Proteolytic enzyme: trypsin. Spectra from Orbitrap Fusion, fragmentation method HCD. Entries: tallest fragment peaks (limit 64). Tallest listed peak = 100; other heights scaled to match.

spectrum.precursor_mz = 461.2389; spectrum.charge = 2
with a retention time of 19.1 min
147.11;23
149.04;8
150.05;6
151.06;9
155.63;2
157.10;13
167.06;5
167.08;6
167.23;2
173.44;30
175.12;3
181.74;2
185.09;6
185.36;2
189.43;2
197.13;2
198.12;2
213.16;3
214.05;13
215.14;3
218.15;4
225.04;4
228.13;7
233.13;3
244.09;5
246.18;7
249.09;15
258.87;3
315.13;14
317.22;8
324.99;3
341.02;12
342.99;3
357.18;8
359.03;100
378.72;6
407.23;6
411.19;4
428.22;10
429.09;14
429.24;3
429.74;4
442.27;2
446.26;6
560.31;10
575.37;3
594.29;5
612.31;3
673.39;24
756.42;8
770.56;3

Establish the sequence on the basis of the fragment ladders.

The uncharged mass of the precursor at m/z 461.2389 (2+) is 920.463 Da.

The y series goes from the C-terminus, and its starting value is water plus a proton (19.018):
y1 147.11: +128.09 = K
y2 246.18: +99.07 = V
y3 317.22: +71.04 = A
y4 446.26: +129.04 = E
y5 560.31: +114.05 = N
y6 673.39: +113.08 = L/I
The whole peptide (MH+) lies 248.08 above the last y ion, matching a gap (could be M(+15.99) + T, in either order)

That gives [248.08]LNEAVK; these steps do not settle the rest. L = Leu or Ile.

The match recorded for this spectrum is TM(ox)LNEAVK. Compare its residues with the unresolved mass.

TM(ox) accounts for the 248.08 gap (calc. 248.083).
Its calculated mass is 920.464 Da, and the precursor gives 920.463.

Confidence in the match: 0.99
Matched peaks:
- y1, 147.11
- b2-64, 185.09
- y2, 246.18
- b2, 249.09
- NEA internal, 315.13
- y3, 317.22
- LNE internal, 357.18
- LNEA internal, 428.22
- y4-17, 429.24
- y4, 446.26
- y5, 560.31
- y6, 673.39
- y7-64, 756.42